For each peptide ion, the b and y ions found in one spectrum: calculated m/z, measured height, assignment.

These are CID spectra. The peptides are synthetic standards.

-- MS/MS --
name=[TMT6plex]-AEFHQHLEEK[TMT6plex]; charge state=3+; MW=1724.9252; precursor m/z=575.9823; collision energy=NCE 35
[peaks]
301.207 3 [b1];
357.692 5 [b4²⁺];
376.276 22 [y1];
421.722 24 [b5²⁺];
430.250 27 [b2];
442.756 36 [y5²⁺];
490.251 57 [b6²⁺];
505.318 39 [y2];
506.785 12 [y6²⁺];
546.793 49 [b7²⁺];
577.318 2 [b3];
611.314 34 [b8²⁺];
634.361 100 [y3];
648.849 20 [y8²⁺];
675.836 18 [b9²⁺];
713.370 4 [y9²⁺];
714.377 45 [b4];
747.445 74 [y4];
842.436 51 [b5];
884.504 19 [y5];
979.495 1 [b6];
1012.562 1 [y6]

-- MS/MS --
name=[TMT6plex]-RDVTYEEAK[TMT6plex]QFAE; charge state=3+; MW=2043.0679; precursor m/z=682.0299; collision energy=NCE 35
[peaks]
219.098 6 [y2];
251.153 23 [b2²⁺];
351.211 3 [b4²⁺];
386.271 3 [b1];
432.742 9 [b5²⁺];
494.225 3 [y4];
497.264 63 [b6²⁺];
501.298 6 [b2];
561.785 71 [b7²⁺];
597.304 29 [b8²⁺];
600.367 89 [b3];
701.414 3 [b4];
775.933 89 [b9²⁺];
839.962 100 [b10²⁺];
851.482 20 [y5];
864.478 3 [b5];
913.496 23 [b11²⁺];
922.520 23 [y6];
949.015 26 [b12²⁺];
993.520 6 [b6];
1051.562 14 [y7];
1122.563 6 [b7];
1180.605 6 [y8];
1193.600 3 [b8];
1543.784 3 [y11]

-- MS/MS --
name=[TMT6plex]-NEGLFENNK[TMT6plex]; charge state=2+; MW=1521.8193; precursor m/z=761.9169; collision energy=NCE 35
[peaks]
344.213 30 [b1];
367.206 2 [y4²⁺];
376.276 23 [y1];
473.256 58 [b2];
490.319 18 [y2];
530.277 36 [b3];
604.362 64 [y3];
643.361 57 [b4];
733.404 49 [y4];
790.430 36 [b5];
880.473 75 [y5];
919.472 56 [b6];
993.557 22 [y6];
1033.515 32 [b7];
1050.578 100 [y7];
1147.558 25 [b8];
1179.621 31 [y8]

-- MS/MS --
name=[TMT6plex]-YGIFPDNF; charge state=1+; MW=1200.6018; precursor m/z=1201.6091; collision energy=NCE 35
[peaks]
393.234 8 [b1];
450.255 20 [b2];
492.209 5 [y4];
563.339 47 [b3];
639.277 6 [y5];
710.407 85 [b4];
807.460 2 [b5];
922.487 100 [b6];
1036.530 24 [b7]

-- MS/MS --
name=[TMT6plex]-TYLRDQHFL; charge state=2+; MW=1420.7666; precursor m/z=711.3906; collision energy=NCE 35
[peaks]
279.170 3 [y2];
331.218 4 [b1];
416.229 5 [y3];
439.750 12 [b5²⁺];
494.281 5 [b2];
503.780 6 [b6²⁺];
544.288 7 [y4];
572.309 65 [b7²⁺];
607.365 6 [b3];
645.843 100 [b8²⁺];
659.315 2 [y5];
763.466 5 [b4];
815.416 4 [y6];
878.493 48 [b5];
928.500 7 [y7];
1006.552 7 [b6];
1091.563 12 [y8];
1143.611 5 [b7]

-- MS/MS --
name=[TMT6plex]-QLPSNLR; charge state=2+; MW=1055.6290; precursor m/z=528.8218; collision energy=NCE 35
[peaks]
175.119 14 [y1];
288.203 6 [y2];
358.229 71 [b1];
402.246 3 [y3];
471.313 100 [b2];
489.278 8 [y4];
568.366 6 [b3];
586.331 80 [y5];
655.398 15 [b4];
699.415 60 [y6];
769.441 52 [b5];
882.525 30 [b6]

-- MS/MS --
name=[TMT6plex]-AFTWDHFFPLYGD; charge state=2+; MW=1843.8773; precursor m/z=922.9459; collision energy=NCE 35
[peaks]
354.130 8 [y3];
448.276 1 [b2];
494.248 19 [b6²⁺];
549.323 2 [b3];
564.266 49 [y5];
567.782 29 [b7²⁺];
641.316 64 [b8²⁺];
689.843 21 [b9²⁺];
711.335 22 [y6];
735.403 4 [b4];
746.385 76 [b10²⁺];
827.916 58 [b11²⁺];
850.430 25 [b5];
856.427 17 [b12²⁺];
858.403 3 [y7];
987.489 19 [b6];
995.462 5 [y8];
1110.489 1 [y9];
1134.557 40 [b7];
1281.625 100 [b8];
1296.568 1 [y10];
1491.762 1 [b10]

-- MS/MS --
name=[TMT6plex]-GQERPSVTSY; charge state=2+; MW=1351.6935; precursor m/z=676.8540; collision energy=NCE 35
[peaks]
269.113 14 [y2];
287.192 11 [b1];
370.161 4 [y3];
415.250 18 [b2];
442.743 18 [b6²⁺];
492.277 14 [b7²⁺];
533.762 21 [y9²⁺];
542.801 57 [b8²⁺];
544.293 61 [b3];
586.317 100 [b9²⁺];
653.314 39 [y6];
700.394 36 [b4];
809.415 50 [y7];
938.458 21 [y8];
983.547 11 [b7];
1066.516 11 [y9];
1084.595 11 [b8]

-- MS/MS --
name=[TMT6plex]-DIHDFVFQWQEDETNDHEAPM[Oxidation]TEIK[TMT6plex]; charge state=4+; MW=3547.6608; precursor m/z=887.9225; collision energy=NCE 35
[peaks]
298.174 9 [b3²⁺];
345.197 7 [b1];
355.687 23 [b4²⁺];
360.229 2 [y4²⁺];
376.276 17 [y1];
429.221 29 [b5²⁺];
458.281 9 [b2];
472.573 26 [y10³⁺];
478.756 41 [b6²⁺];
482.273 44 [y6²⁺];
489.360 23 [y2];
517.791 2 [y7²⁺];
544.270 6 [y12³⁺];
552.290 17 [b7²⁺];
582.313 9 [y8²⁺];
595.340 5 [b3];
616.319 46 [b8²⁺];
618.402 11 [y3];
650.842 7 [y9²⁺];
668.640 2 [y15³⁺];
708.356 5 [y10²⁺];
709.359 43 [b9²⁺];
710.367 17 [b4];
711.327 6 [y16³⁺];
719.450 18 [y4];
765.377 12 [y11²⁺];
773.388 67 [b10²⁺];
796.024 4 [b17³⁺];
815.901 15 [y12²⁺];
837.909 32 [b11²⁺];
839.038 10 [b18³⁺];
857.435 16 [b5];
862.717 17 [b19³⁺];
865.062 7 [y19³⁺];
866.485 12 [y5];
895.423 13 [b12²⁺];
898.085 2 [y20³⁺];
937.936 27 [y14²⁺];
944.080 12 [b21³⁺];
947.108 2 [y21³⁺];
956.504 26 [b6];
959.944 13 [b13²⁺];
963.538 29 [y6];
977.763 5 [b22³⁺];
985.450 1 [y22³⁺];
1002.457 67 [y15²⁺];
1010.468 7 [b14²⁺];
1020.777 33 [b23³⁺];
1031.136 1 [y23³⁺];
1034.575 12 [y7];
1058.471 48 [b24³⁺];
1066.486 40 [y16²⁺];
1067.489 18 [b15²⁺];
1068.831 6 [y24³⁺];
1103.572 15 [b7];
1125.003 4 [b16²⁺];
1159.526 80 [y17²⁺];
1163.618 4 [y8];
1193.532 4 [b17²⁺];
1223.555 15 [y18²⁺];
1231.631 13 [b8];
1258.054 4 [b18²⁺];
1293.572 100 [b19²⁺];
1297.089 30 [y19²⁺];
1300.677 2 [y9];
1346.624 5 [y20²⁺];
1415.704 4 [y10];
1417.710 4 [b9];
1420.158 1 [y21²⁺];
1466.140 1 [b22²⁺];
1630.794 1 [y12]

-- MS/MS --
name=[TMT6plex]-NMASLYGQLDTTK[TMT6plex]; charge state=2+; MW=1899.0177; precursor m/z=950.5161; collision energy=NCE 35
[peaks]
344.213 20 [b1];
376.276 22 [y1];
475.254 29 [b2];
477.323 13 [y2];
546.291 34 [b3];
577.816 15 [y8²⁺];
578.371 100 [y3];
633.323 46 [b4];
634.358 9 [y9²⁺];
693.398 28 [y4];
746.407 51 [b5];
806.482 28 [y5];
909.470 57 [b6];
934.541 10 [y6];
966.492 11 [b7];
991.562 75 [y7];
1094.550 29 [b8];
1154.625 63 [y8];
1207.634 18 [b9];
1267.710 20 [y9];
1322.661 78 [b10];
1354.742 34 [y10];
1423.709 6 [b11];
1425.779 20 [y11];
1524.757 7 [b12];
1556.819 9 [y12]

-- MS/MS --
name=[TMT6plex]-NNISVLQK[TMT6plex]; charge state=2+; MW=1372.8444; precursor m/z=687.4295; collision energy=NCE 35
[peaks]
344.213 17 [b1];
358.747 2 [y4²⁺];
376.276 46 [y1];
402.263 1 [y5²⁺];
458.256 56 [b2];
504.334 40 [y2];
571.340 63 [b3];
617.418 63 [y3];
658.372 38 [b4];
716.487 27 [y4];
757.441 41 [b5];
803.519 100 [y5];
870.525 39 [b6];
916.603 26 [y6];
998.583 32 [b7];
1030.646 25 [y7]

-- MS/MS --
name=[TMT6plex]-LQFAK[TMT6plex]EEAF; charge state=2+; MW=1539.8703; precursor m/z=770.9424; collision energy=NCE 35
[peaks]
343.254 16 [b1];
471.313 16 [b2];
523.842 17 [b5²⁺];
588.363 41 [b6²⁺];
618.381 10 [b3];
652.884 100 [b7²⁺];
688.403 78 [b8²⁺];
689.418 12 [b4];
852.466 10 [y5];
923.504 17 [y6];
1046.676 1 [b5];
1070.572 21 [y7];
1198.631 24 [y8]

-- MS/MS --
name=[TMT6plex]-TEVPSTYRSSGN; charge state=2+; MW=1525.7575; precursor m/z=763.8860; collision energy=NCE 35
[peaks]
331.218 12 [b1];
364.146 1 [y4];
460.260 100 [b2];
520.247 2 [y5];
559.329 84 [b3];
582.317 33 [b8²⁺];
625.833 7 [b9²⁺];
656.382 3 [b4];
669.349 6 [b10²⁺];
683.311 7 [y6];
697.859 27 [b11²⁺];
743.414 7 [b5];
784.358 2 [y7];
844.461 12 [b6];
871.390 3 [y8];
968.443 84 [y9];
1007.525 10 [b7];
1067.512 33 [y10];
1196.554 12 [y11];
1337.690 1 [b10]

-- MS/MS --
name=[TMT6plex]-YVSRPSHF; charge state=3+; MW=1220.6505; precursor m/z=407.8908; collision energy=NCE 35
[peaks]
166.086 17 [y1];
303.145 2 [y2];
322.169 1 [y5²⁺];
368.221 8 [b4²⁺];
390.177 6 [y3];
393.234 8 [b1];
416.748 2 [b5²⁺];
460.264 31 [b6²⁺];
487.230 4 [y4];
492.302 5 [b2];
528.793 100 [b7²⁺];
579.334 1 [b3]